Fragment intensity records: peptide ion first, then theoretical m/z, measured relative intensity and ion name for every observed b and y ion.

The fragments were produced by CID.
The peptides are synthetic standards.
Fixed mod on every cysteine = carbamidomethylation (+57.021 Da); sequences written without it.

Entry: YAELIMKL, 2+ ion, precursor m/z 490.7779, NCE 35
746.448/999 <y6>
425.231/989 <b7(2+)>
721.359/699 <b6>
849.454/649 <b7>
235.108/529 <b2>
391.237/509 <y3>
477.234/460 <b4>
504.321/440 <y4>
617.405/440 <y5>
260.197/430 <y2>
590.318/430 <b5>
364.150/370 <b3>
817.485/160 <y7>
373.728/60 <y6(2+)>
409.246/50 <y7(2+)>
252.664/10 <y4(2+)>

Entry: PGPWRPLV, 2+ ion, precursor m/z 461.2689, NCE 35
384.232/999 <y6(2+)>
767.456/160 <y6>
824.478/160 <y7>
402.729/110 <b7(2+)>
412.742/80 <y7(2+)>
594.315/80 <b5>
484.324/60 <y4>
670.404/60 <y5>
328.223/50 <y3>
155.081/40 <b2>
438.214/20 <b4>
804.452/20 <b7>

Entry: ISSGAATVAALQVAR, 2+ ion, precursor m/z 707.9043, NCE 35
728.441/999 <y7>
657.404/470 <y6>
928.557/450 <y9>
827.510/380 <y8>
473.283/360 <y4>
586.367/290 <y5>
999.595/280 <y10>
687.367/190 <b8>
345.177/130 <b4>
942.525/120 <b11>
1070.632/120 <y11>
651.362/110 <y14(2+)>
829.441/100 <b10>
487.251/90 <b6>
758.404/90 <b9>
607.846/70 <y13(2+)>
1240.690/70 <b14>
246.156/60 <y2>
1169.652/60 <b13>
416.214/40 <b5>
588.299/40 <b7>
1127.653/40 <y12>
1214.685/30 <y13>
414.259/20 <y8(2+)>

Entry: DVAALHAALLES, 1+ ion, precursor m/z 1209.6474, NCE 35
1104.605/999 <b11>
975.562/809 <b10>
862.478/769 <b9>
749.394/460 <b8>
678.357/280 <b7>
607.320/130 <b6>
740.394/90 <y7>
1094.620/50 <y11>
470.261/20 <b5>
853.478/20 <y8>
924.515/20 <y9>
995.552/20 <y10>

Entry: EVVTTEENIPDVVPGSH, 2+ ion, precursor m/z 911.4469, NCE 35
807.400/999 <y8>
1015.494/579 <b9>
1425.711/500 <b13>
397.183/460 <y4>
496.251/200 <y5>
902.410/190 <b8>
1326.642/180 <b12>
797.391/100 <y15(2+)>
1163.569/100 <y11>
1034.526/80 <y10>
1666.817/70 <b16>
1292.612/60 <y12>
659.325/50 <b6>
747.857/50 <y14(2+)>
846.926/50 <y16(2+)>
920.484/50 <y9>
788.367/40 <b7>
710.347/30 <y7>
1393.659/30 <y13>
1494.707/30 <y14>
595.320/20 <y6>
697.333/20 <y13(2+)>
1112.547/20 <b10>
1227.574/20 <b11>
300.130/10 <y3>
530.282/10 <b5>

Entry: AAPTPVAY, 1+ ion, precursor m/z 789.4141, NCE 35
647.340/999 <y6>
608.340/599 <b7>
449.239/450 <y4>
537.303/150 <b6>
253.118/20 <y2>
341.182/20 <b4>
550.287/10 <y5>
718.377/10 <y7>

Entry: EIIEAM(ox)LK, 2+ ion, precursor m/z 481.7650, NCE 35
360.702/999 <y6(2+)>
607.312/999 <y5>
407.232/529 <y3>
720.396/431 <y6>
243.134/235 <b2>
260.197/137 <y2>
147.113/39 <y1>
356.218/39 <b3>
478.269/39 <y4>

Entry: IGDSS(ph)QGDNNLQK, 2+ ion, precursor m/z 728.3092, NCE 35
788.390/999 <y7>
616.341/899 <y5>
286.140/480 <b3>
671.767/400 <y12(2+)>
373.172/360 <b4>
502.298/360 <y4>
1083.447/350 <y9>
585.743/340 <y10(2+)>
916.448/330 <y8>
840.277/320 <b8>
275.171/250 <y2>
388.255/250 <y3>
1309.506/240 <b12>
1170.479/180 <y10>
643.256/160 <y11(2+)>
668.229/160 <b6>
542.227/120 <y9(2+)>
954.320/110 <b9>
1068.363/110 <b10>
1181.447/110 <b11>
458.728/90 <y8(2+)>
540.170/80 <b5>
1342.527/40 <y12>
731.368/20 <y6>
1285.506/20 <y11>

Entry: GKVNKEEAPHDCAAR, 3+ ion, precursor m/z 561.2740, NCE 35
545.786/999 <b10(2+)>
748.849/619 <y13(2+)>
413.685/539 <y7(2+)>
642.294/480 <y11(2+)>
592.251/420 <y5>
699.315/420 <y12(2+)>
365.158/320 <y6(2+)>
477.224/290 <y4>
449.203/270 <y8(2+)>
785.415/240 <b7>
683.314/230 <b12(2+)>
826.362/230 <y7>
856.452/210 <b8>
513.725/190 <y9(2+)>
729.310/180 <y6>
754.352/180 <b14(2+)>
656.373/130 <b6>
399.235/110 <b4>
527.330/110 <b5>
603.299/100 <b11(2+)>
285.192/80 <b3>
428.730/80 <b8(2+)>
718.833/70 <b13(2+)>
175.119/40 <y1>
186.124/40 <b2>
897.400/30 <y8>
239.116/20 <y4(2+)>
317.193/20 <y3>
393.211/20 <b7(2+)>
953.505/10 <b9>

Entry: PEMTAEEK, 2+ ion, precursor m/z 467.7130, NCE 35
459.191/999 <b4>
708.323/509 <y6>
227.103/190 <b2>
659.271/150 <b6>
276.155/130 <y2>
577.283/120 <y5>
837.366/120 <y7>
358.143/50 <b3>
405.198/40 <y3>
476.235/30 <y4>
788.313/30 <b7>
419.187/20 <y7(2+)>
530.228/20 <b5>
147.113/10 <y1>

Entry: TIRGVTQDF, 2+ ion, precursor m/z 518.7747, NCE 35
436.235/999 <b8(2+)>
510.219/669 <y4>
756.436/430 <b7>
281.113/300 <y2>
527.330/290 <b5>
871.463/230 <b8>
822.410/190 <y7>
371.240/150 <b3>
628.378/150 <b6>
666.309/120 <y6>
166.086/110 <y1>
409.172/90 <y3>
215.139/40 <b2>
428.262/40 <b4>
468.251/30 <y8(2+)>
378.722/20 <b7(2+)>

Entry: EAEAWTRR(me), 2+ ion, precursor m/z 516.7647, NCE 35
352.204/999 <y5(2+)>
452.243/989 <y7(2+)>
844.395/270 <b7>
189.135/190 <y1>
416.725/90 <y6(2+)>
201.087/80 <b2>
446.283/60 <y3>
330.130/50 <b3>
632.363/40 <y4>
316.685/30 <y4(2+)>
401.167/30 <b4>
345.236/20 <y2>
587.246/20 <b5>
703.400/20 <y5>